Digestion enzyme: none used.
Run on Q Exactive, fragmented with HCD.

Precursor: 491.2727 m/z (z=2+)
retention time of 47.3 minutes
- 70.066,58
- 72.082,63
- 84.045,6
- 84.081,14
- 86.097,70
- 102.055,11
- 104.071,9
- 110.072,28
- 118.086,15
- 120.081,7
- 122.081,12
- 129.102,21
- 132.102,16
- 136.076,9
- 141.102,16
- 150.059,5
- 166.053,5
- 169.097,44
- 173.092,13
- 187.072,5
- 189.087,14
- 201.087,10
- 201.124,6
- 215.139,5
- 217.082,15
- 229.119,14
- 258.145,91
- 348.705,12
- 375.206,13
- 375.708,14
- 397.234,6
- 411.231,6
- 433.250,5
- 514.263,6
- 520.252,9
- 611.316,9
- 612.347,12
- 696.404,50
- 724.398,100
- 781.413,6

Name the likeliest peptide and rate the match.
LERDPIPAA - very strong, 98%

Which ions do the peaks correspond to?
258.145 = y3, 514.263 = b4, 611.316 = b5, 724.398 = b6, 411.231 = b7²⁺, 215.139 = a2, 696.404 = a6, 141.102 = PA-CO internal, 169.097 = PA internal, 70.066 = immonium P, 84.045 = immonium E-H2O, 86.097 = immonium L/I, 102.055 = immonium E

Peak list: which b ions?
b4, b5, b6 and b7.

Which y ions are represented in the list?
y3.

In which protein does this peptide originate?
Integrator complex assembly factor BRAT1 (BRAT1, Q6PJG6), residues 248 to 256.